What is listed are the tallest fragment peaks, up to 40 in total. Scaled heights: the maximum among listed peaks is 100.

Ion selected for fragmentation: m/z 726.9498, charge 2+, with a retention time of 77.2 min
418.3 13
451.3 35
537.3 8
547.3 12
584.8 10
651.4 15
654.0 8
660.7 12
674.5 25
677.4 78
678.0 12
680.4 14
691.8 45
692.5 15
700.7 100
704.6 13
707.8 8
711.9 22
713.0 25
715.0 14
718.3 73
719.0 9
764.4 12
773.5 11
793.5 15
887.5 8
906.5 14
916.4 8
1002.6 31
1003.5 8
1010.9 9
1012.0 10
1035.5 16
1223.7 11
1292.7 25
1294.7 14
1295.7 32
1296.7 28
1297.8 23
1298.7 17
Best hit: (tmtpro)-LEILNDK(tmtpro) [99%]
Modifications: a TMTpro tag on the N-terminus and a TMTpro tag on K7; Chemical formula: C53[13C]14H115N11[15N]4O19; Monoisotopic mass: 1451.8845 Da; Bonds covered: 6 of 6; Residues whose order the peaks leave open: none
Identified fragments:
* 451.3 = y1+ +K(tmtpro)
* 680.4 = y3+ +ND
* 793.5 = y4+ +L
* 906.5 = y5+ +I
* 1035.5 = y6+ +E
* 418.3 = b1+ +(tmtpro)-L
* 547.3 = b2+ +E
* 773.5 = b4+ +IL
* 887.5 = b5+ +N
* 1002.6 = b6+ +D
* 718.3 = parent-H2O++
* 1003.5 = b6+ M+1

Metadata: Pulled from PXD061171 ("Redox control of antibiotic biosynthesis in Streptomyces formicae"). Sample origin: Streptomyces formicae. The sample: material: whole-cell biomass; medium: SFM agar; time: 5 days growth. Protease: trypsin. The measurements used Orbitrap Eclipse as the mass spectrometer and CID for fragmentation. Fragment m/z values are accurate only to about 0.5.